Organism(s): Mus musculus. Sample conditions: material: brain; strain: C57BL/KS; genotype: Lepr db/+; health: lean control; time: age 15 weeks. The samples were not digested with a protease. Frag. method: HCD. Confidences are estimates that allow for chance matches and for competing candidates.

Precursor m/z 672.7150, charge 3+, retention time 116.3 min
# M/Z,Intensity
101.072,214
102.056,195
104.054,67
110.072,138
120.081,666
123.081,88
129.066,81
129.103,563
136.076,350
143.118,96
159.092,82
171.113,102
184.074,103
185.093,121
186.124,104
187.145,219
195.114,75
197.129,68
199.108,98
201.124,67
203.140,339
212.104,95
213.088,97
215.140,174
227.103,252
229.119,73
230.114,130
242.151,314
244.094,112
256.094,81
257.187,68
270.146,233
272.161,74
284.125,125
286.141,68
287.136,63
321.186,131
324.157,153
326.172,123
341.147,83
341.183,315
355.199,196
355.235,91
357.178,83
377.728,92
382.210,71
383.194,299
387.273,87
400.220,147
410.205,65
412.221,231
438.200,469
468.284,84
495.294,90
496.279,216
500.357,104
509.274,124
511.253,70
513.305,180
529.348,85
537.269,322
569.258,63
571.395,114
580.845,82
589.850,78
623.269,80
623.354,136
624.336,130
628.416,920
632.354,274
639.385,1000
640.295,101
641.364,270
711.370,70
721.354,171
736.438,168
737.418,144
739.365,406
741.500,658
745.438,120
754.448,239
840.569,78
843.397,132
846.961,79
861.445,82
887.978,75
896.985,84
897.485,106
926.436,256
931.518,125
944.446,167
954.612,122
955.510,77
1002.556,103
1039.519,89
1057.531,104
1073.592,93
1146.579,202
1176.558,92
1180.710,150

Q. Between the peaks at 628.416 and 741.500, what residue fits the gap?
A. Peak-to-peak difference 113.084; matches leucine or isoleucine (L/I), residue mass 113.084.

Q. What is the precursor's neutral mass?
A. First m/z − 1.00728, then × 3: 2015.123 Da.

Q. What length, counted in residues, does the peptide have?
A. It contains 19 residues.

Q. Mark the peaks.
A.
ion	m/z
y3 +LRV	387.273
y4 +L	500.357
y5 +A	571.395
y6 +G	628.416
y7 +L	741.500
y8 +V	840.569
y9 +N	954.612
y11 +PE	1180.710
y12(2+) +P	639.385
b2 +QD	244.094
b3 +L	357.178
b5 +GP	511.253
b6 +E	640.295
b7 +V	739.365
b11	1176.558
b6-NH3	623.269
b7-H2O	721.354
a1	101.072
a7	711.370
internal LGA	242.151
internal GPE	284.125
internal DLG	286.141
internal PPE	324.157
internal PEV	326.172
internal PEN	341.147
internal LGAL	355.235
internal DLGP	383.194
internal PPEN	438.200
internal PPENV	537.269
imm E	102.056

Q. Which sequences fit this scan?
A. QDLGPEVPPENVLGALLRV [0.99]

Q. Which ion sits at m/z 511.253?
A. m/z 511.253 is due to b5, that is, the first 5 residues (QDLGP), charge 1+.